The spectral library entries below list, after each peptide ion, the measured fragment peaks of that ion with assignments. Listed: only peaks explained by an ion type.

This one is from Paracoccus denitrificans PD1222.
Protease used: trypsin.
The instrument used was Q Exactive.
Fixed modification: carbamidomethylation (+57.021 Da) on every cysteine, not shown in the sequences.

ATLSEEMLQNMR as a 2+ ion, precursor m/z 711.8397
[
mass:101.072 | int:5 | ion:imm. Q
mass:102.056 | int:6 | ion:imm. E
mass:145.098 | int:30 | ion:a2
mass:155.082 | int:23 | ion:b2-H2O
mass:173.092 | int:47 | ion:b2
mass:173.128 | int:11 | ion:internal LS-CO
mass:175.119 | int:28 | ion:y1
mass:183.113 | int:10 | ion:internal LS-H2O
mass:187.144 | int:18 | ion:internal TL-CO
mass:189.087 | int:6 | ion:internal SE-CO
mass:197.129 | int:6 | ion:internal TL-H2O
mass:199.072 | int:5 | ion:internal SE-H2O
mass:201.123 | int:24 | ion:internal LS
mass:215.140 | int:9 | ion:internal TL
mass:217.082 | int:19 | ion:internal SE
mass:259.092 | int:6 | ion:internal EE
mass:268.166 | int:60 | ion:b3-H2O
mass:284.160 | int:6 | ion:internal TLS-H2O
mass:286.177 | int:5 | ion:b3
mass:302.171 | int:3 | ion:internal TLS
mass:306.160 | int:18 | ion:y2
mass:328.114 | int:5 | ion:internal SEE-H2O
mass:346.125 | int:17 | ion:internal SEE
mass:355.200 | int:14 | ion:b4-H2O
mass:373.208 | int:11 | ion:b4
mass:403.177 | int:5 | ion:y3-NH3
mass:420.203 | int:31 | ion:y3
mass:459.210 | int:3 | ion:internal LSEE
mass:477.166 | int:3 | ion:internal SEEM
mass:484.241 | int:7 | ion:b5-H2O
mass:531.241 | int:11 | ion:y4-NH3
mass:548.262 | int:56 | ion:y4
mass:661.346 | int:62 | ion:y5
mass:792.386 | int:64 | ion:y6
mass:903.418 | int:3 | ion:y7-H2O
mass:904.409 | int:6 | ion:y7-NH3
mass:921.429 | int:73 | ion:y7
mass:1032.456 | int:3 | ion:y8-H2O
mass:1033.450 | int:4 | ion:y8-NH3
mass:1050.472 | int:56 | ion:y8
mass:1120.483 | int:9 | ion:y9-NH3
mass:1137.502 | int:100 | ion:y9
mass:1250.596 | int:24 | ion:y10
]
P(correct): 99%

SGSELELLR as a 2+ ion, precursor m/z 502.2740
[
mass:84.045 | int:5 | ion:imm. E-H2O
mass:86.097 | int:100 | ion:imm. L/I
mass:102.056 | int:13 | ion:imm. E
mass:117.066 | int:19 | ion:a2
mass:145.061 | int:42 | ion:b2
mass:175.119 | int:54 | ion:y1
mass:214.083 | int:12 | ion:b3-H2O
mass:232.093 | int:18 | ion:b3
mass:288.204 | int:40 | ion:y2
mass:343.126 | int:21 | ion:b4-H2O
mass:401.289 | int:19 | ion:y3
mass:530.330 | int:49 | ion:y4
mass:643.414 | int:52 | ion:y5
mass:772.457 | int:19 | ion:y6
mass:859.486 | int:12 | ion:y7
]
P(correct): 99%